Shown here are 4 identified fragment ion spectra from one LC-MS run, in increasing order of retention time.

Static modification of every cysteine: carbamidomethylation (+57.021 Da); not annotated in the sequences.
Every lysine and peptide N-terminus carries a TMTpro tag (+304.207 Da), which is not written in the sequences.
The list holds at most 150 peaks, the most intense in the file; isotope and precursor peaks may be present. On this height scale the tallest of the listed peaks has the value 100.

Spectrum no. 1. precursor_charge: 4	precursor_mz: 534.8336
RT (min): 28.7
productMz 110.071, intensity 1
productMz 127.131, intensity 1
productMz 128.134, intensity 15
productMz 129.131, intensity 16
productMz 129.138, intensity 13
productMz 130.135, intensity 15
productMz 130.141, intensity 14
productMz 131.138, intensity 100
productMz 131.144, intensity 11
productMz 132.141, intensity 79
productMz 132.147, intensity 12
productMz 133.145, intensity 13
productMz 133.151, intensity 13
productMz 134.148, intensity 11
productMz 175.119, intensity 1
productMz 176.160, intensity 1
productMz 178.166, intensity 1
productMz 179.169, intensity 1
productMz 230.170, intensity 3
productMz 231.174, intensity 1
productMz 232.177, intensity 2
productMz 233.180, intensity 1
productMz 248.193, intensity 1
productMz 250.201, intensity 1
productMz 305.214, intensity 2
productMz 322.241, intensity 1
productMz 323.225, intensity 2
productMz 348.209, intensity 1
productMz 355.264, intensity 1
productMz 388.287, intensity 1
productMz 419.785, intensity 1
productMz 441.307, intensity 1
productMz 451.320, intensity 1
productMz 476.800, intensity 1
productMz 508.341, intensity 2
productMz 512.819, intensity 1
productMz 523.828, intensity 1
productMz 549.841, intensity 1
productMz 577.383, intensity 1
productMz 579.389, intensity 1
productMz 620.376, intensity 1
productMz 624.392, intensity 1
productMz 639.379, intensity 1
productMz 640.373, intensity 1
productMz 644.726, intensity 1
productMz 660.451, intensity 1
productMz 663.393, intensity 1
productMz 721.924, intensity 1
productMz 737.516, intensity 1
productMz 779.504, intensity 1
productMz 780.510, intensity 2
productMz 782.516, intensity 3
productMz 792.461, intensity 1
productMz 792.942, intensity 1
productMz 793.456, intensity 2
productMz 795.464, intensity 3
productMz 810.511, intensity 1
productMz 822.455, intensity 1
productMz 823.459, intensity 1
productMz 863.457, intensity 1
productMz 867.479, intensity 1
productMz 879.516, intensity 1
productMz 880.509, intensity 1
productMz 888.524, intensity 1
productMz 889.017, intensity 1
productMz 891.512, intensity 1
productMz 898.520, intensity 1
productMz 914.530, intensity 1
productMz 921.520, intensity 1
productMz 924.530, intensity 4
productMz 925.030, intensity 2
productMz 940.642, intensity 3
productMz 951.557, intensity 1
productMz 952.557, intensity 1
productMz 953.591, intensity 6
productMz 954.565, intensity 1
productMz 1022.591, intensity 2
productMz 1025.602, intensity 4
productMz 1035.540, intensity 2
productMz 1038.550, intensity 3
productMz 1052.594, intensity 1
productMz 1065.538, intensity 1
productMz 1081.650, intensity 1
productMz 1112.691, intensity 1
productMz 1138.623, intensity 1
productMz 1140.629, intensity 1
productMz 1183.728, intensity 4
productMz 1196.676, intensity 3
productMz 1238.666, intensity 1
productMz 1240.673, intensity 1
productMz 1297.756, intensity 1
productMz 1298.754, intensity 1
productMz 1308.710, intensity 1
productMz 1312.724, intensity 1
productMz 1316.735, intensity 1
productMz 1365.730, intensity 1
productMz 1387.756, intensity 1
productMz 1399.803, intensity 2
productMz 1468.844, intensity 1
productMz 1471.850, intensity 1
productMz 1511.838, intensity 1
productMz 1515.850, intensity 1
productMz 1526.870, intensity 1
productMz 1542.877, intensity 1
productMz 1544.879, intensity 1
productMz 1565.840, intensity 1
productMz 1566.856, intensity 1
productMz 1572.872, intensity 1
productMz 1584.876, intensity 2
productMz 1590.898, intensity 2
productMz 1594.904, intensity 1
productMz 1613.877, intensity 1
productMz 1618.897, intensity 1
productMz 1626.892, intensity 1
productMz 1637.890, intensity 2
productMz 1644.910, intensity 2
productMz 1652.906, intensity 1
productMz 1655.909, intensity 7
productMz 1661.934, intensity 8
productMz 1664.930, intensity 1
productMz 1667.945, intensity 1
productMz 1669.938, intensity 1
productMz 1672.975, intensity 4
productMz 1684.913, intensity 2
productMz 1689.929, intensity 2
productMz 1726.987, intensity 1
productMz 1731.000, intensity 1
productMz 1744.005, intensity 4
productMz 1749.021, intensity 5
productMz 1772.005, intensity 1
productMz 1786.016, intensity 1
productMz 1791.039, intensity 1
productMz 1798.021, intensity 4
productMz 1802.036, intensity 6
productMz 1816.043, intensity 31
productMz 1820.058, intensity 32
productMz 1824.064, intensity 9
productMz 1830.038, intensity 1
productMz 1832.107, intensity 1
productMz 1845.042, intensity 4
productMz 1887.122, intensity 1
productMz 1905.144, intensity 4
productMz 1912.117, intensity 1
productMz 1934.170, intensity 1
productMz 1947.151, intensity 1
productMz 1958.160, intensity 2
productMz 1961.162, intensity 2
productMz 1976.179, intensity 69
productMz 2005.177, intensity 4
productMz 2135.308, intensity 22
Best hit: KTDAGDKGK
Probability correct: 90%
Error: -0.2 ppm
Fragment ions: 127.13 reporter; 128.13 reporter; 129.13 reporter; 129.14 reporter; 130.14 reporter; 130.14 reporter; 131.14 reporter; 131.14 reporter; 132.14 reporter; 132.15 reporter; 133.15 reporter; 133.15 reporter; 134.15 reporter; 305.21 whole tag; 419.79 b2++; 451.32 y1; 508.34 y2; 512.82 b4++; 737.52 b1; 940.64 y3; 953.59 b3; 1081.65 b5; 1112.69 y5; 1183.73 y6; 1196.68 b6; 1399.80 y8

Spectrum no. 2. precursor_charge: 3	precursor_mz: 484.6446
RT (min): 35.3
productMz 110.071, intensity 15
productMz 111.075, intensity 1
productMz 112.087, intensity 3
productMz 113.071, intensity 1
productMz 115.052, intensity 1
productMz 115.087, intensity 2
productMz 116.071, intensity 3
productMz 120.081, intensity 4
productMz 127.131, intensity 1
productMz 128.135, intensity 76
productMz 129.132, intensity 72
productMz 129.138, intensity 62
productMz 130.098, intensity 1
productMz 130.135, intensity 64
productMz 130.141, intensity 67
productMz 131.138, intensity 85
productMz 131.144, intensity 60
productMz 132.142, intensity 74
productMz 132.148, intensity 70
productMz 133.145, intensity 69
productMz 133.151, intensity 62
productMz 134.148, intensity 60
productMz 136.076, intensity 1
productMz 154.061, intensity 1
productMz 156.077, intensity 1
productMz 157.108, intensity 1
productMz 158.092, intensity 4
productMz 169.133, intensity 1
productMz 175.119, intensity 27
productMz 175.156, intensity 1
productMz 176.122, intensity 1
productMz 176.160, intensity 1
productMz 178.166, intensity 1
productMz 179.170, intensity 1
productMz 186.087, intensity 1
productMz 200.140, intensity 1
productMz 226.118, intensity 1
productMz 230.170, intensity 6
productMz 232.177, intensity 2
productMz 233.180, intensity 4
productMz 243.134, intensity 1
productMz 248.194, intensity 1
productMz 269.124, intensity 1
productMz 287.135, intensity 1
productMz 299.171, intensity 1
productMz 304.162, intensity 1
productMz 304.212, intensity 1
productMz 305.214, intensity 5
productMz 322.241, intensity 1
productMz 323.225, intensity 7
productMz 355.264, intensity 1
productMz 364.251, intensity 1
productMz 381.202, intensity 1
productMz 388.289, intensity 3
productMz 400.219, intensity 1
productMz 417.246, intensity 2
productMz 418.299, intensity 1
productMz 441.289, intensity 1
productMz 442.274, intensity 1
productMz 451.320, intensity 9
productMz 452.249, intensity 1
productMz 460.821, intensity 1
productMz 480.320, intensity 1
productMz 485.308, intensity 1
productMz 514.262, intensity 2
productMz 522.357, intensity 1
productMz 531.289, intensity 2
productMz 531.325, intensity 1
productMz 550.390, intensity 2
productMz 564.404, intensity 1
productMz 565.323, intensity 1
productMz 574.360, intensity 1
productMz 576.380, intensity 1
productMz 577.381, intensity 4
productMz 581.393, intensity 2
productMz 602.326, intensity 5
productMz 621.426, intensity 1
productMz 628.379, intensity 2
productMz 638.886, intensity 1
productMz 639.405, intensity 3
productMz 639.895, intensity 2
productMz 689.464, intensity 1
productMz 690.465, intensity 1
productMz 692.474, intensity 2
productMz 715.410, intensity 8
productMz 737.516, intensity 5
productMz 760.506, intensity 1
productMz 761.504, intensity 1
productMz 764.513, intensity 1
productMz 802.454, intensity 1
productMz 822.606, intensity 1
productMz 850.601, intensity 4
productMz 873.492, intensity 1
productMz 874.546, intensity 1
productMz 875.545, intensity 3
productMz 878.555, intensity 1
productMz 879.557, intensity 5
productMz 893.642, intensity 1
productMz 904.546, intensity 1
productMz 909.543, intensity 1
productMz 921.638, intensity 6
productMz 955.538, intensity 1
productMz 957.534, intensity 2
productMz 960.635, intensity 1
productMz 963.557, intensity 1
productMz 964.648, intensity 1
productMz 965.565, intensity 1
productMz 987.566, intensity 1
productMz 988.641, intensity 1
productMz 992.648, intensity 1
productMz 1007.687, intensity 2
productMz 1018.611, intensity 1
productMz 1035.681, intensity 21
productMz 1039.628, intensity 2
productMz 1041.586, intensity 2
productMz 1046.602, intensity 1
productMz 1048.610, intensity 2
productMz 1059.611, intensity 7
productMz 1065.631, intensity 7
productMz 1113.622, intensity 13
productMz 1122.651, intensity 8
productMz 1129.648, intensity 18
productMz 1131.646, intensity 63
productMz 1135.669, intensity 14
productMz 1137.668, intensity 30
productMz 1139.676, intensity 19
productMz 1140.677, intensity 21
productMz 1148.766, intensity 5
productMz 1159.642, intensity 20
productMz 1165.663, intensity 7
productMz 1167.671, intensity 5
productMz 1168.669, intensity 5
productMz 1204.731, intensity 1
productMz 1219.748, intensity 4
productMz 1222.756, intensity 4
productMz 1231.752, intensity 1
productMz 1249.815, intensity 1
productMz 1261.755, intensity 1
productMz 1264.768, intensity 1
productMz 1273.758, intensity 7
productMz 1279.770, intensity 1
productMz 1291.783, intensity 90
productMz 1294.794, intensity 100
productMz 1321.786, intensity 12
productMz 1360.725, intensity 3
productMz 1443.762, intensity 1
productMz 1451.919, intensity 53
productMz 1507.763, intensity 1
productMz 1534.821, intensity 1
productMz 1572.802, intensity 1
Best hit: KIANIER
Probability correct: 90%
Error: +0.2 ppm
Fragment ions: 112.09 imm R-NH3; 127.13 reporter; 128.14 reporter; 129.13 reporter; 129.14 reporter; 130.14 reporter; 130.14 reporter; 131.14 reporter; 131.14 reporter; 132.14 reporter; 132.15 reporter; 133.15 reporter; 133.15 reporter; 134.15 reporter; 157.11 y1-H2O; 158.09 y1-NH3; 175.12 y1; 176.12 y1 isotope; 287.14 y2-NH3; 304.16 y2; 305.21 whole tag; 400.22 y3-NH3; 417.25 y3; 514.26 y4-NH3; 531.29 y4; 602.33 y5; 639.41 b6++; 715.41 y6; 737.52 b1; 822.61 a2; 850.60 b2; 893.64 a3; 921.64 b3; 1007.69 a4; 1035.68 b4; 1148.77 b5; 1451.92 parent

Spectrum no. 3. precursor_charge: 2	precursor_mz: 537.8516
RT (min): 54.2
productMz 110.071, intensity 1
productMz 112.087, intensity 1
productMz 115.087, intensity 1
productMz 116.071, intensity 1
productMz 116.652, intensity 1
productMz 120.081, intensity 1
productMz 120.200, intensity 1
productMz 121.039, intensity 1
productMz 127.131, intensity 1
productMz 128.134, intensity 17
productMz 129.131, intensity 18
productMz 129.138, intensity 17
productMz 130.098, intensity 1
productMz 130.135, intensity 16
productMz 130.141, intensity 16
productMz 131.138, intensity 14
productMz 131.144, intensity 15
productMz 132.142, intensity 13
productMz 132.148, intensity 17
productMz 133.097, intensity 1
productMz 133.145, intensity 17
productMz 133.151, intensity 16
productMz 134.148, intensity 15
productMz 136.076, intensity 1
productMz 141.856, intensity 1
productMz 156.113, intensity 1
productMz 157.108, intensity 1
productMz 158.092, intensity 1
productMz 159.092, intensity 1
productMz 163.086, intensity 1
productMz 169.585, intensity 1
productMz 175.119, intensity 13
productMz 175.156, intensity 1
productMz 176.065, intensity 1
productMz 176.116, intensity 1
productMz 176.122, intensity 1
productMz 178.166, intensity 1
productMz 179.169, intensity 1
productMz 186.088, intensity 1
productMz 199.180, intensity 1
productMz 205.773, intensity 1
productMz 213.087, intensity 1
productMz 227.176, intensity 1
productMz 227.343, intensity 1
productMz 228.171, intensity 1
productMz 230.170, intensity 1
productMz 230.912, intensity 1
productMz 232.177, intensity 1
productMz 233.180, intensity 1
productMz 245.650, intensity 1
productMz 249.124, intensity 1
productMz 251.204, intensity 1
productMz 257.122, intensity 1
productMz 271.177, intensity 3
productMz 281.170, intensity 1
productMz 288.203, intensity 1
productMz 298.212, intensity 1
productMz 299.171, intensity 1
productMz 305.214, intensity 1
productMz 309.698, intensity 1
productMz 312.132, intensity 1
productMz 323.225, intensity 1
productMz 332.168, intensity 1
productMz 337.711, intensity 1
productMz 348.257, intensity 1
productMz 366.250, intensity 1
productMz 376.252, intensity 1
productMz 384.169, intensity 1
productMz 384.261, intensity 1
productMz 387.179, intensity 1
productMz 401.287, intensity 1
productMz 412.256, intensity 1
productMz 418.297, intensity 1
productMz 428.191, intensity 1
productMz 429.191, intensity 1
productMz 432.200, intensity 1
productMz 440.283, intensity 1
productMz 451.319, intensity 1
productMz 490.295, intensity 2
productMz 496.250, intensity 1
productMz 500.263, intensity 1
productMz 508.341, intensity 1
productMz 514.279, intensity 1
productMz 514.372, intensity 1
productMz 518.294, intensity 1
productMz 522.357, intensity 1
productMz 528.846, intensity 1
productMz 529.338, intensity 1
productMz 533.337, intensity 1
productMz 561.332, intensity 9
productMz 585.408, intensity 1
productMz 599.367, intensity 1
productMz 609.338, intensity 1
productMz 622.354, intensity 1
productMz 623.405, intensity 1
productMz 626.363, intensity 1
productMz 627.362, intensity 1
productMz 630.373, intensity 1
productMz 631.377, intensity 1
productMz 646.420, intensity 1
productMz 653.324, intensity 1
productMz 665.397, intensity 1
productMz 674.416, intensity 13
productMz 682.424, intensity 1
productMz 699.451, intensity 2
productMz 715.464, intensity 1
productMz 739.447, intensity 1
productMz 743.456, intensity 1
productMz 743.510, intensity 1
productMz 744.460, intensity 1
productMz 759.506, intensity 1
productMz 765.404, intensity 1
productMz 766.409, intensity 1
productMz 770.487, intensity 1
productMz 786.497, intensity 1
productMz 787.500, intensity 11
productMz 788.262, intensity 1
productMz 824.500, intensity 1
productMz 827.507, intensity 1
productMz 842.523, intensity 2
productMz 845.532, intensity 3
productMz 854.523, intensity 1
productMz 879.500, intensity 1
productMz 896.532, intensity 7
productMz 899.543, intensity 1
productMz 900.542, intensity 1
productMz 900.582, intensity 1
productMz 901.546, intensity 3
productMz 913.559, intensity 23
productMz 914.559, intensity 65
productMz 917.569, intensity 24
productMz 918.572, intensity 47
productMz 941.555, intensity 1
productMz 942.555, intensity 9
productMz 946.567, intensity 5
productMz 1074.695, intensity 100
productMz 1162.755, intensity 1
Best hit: ANALLIR
Probability correct: 99%
Error: +0.4 ppm
Fragment ions: 112.09 imm R-NH3; 127.13 reporter; 128.13 reporter; 129.13 reporter; 129.14 reporter; 130.14 reporter; 130.14 reporter; 131.14 reporter; 131.14 reporter; 132.14 reporter; 132.15 reporter; 133.15 reporter; 133.15 reporter; 134.15 reporter; 157.11 y1-H2O; 158.09 y1-NH3; 175.12 y1; 271.18 y2-NH3; 288.20 y2; 305.21 whole tag; 348.26 a1; 376.25 b1; 384.26 y3-NH3; 401.29 y3; 490.30 b2; 514.37 y4; 528.85 parent-H2O++; 529.34 parent-NH3++; 533.34 a3; 561.33 b3; 585.41 y5; 646.42 a4; 674.42 b4; 682.42 y6-NH3; 699.45 y6; 759.51 a5; 787.50 b5; 900.58 b6; 1074.70 parent

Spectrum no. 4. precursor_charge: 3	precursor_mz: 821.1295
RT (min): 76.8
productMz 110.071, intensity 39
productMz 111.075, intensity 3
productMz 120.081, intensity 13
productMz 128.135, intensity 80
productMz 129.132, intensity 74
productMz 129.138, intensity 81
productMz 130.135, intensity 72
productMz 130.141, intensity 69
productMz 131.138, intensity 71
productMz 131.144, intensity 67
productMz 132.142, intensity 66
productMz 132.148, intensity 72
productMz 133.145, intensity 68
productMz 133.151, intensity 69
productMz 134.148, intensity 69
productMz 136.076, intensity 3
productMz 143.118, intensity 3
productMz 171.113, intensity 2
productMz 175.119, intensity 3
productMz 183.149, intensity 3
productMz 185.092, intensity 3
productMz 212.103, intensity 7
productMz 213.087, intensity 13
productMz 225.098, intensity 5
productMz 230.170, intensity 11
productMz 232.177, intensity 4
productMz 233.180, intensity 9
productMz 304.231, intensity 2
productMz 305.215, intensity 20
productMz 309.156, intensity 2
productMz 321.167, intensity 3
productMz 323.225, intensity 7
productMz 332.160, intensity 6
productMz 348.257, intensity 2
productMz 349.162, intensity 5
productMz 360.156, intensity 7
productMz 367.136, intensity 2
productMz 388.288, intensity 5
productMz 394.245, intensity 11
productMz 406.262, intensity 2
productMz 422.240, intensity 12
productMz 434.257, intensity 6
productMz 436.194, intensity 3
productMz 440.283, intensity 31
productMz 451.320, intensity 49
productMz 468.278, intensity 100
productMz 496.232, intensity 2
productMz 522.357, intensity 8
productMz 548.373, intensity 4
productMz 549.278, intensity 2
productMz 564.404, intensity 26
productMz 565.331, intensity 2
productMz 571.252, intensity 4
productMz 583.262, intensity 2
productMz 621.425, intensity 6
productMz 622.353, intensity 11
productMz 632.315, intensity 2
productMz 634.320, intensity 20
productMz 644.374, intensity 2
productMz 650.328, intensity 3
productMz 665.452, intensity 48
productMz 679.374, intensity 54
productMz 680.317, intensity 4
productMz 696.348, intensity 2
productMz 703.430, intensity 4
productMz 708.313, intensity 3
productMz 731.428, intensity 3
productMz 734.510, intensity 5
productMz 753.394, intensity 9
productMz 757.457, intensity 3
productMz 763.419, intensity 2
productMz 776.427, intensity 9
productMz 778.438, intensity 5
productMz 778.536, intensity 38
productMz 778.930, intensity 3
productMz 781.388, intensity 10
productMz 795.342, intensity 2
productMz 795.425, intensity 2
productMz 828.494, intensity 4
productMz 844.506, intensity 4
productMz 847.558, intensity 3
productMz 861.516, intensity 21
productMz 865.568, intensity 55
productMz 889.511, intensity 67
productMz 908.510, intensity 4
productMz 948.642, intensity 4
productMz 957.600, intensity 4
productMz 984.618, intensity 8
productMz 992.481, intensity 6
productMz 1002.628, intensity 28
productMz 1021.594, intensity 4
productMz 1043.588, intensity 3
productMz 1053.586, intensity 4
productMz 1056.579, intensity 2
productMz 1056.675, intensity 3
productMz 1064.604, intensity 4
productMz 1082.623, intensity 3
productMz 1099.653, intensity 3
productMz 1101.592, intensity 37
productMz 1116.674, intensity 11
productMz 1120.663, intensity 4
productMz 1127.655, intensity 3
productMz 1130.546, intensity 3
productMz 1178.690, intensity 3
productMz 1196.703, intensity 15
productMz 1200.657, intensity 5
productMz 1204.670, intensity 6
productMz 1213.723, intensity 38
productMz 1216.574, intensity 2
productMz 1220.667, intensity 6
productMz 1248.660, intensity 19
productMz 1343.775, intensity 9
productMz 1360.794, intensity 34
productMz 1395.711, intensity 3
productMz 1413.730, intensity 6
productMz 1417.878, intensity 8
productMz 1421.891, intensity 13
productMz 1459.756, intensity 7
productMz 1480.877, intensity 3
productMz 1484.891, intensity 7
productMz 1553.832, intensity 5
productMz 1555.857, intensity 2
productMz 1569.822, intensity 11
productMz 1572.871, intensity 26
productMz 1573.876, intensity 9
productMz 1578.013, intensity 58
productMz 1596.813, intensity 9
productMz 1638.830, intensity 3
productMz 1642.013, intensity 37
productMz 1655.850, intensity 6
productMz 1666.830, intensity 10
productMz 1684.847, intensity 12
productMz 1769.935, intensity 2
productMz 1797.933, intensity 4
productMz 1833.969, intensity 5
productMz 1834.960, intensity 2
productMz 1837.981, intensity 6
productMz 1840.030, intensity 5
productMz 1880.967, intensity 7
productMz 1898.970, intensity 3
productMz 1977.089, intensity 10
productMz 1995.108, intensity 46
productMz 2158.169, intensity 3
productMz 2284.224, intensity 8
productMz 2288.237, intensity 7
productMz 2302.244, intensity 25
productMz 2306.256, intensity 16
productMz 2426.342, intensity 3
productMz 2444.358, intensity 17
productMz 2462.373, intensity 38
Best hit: YPGGPLPDFPNHSLTLK
Probability correct: 99%
Error: +0.2 ppm
Fragment ions: 110.07 imm H; 111.08 imm H isotope; 120.08 imm F; 128.14 reporter; 129.13 reporter; 129.14 reporter; 130.14 reporter; 130.14 reporter; 131.14 reporter; 131.14 reporter; 132.14 reporter; 132.15 reporter; 133.15 reporter; 133.15 reporter; 134.15 reporter; 136.08 imm Y; 185.09 int PD-CO; 212.10 int PN; 213.09 int PD; 225.10 int HS; 305.22 whole tag; 309.16 int PGGP; 349.16 int PNH; 360.16 int PDF; 422.24 int PGGPL; 436.19 int PNHS; 440.28 a1; 451.32 y1; 468.28 b1; 496.23 int FPNH; 549.28 int PNHSL; 564.40 y2; 565.33 b2; 571.25 int PDFPN; 622.35 b3; 650.33 int PNHSLT; 665.45 y3; 679.37 b4; 708.31 int PDFPNH; 776.43 b5; 778.54 y4; 847.56 y5-H2O; 861.52 a6; 865.57 y5; 889.51 b6; 984.62 y6-H2O; 1002.63 y6; 1099.65 y7-NH3; 1101.59 b8; 1116.67 y7; 1196.70 y8-NH3; 1213.72 y8; 1220.67 a9; 1248.66 b9; 1343.78 y9-NH3; 1360.79 y9; 1459.76 b11; 1555.86 y11-NH3; 1572.87 y11; 1573.88 y11 isotope; 1596.81 b12; 1666.83 b13-NH3; 1840.03 y14; 1880.97 b15-NH3; 1977.09 y16-NH3

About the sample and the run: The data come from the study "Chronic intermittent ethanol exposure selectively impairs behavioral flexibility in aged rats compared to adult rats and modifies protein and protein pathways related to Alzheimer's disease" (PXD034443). Sample species: Rattus norvegicus. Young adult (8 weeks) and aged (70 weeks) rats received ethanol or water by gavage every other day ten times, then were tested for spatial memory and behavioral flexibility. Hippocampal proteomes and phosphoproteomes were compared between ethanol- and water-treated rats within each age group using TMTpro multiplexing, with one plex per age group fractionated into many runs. Sample conditions: material: hippocampus; time: aged (70 weeks old at start); tmt mix: ethanol gavage and water gavage rats; fraction: 12. Cleaved with trypsin. Tandem mass spectra were obtained on Q Exactive HF.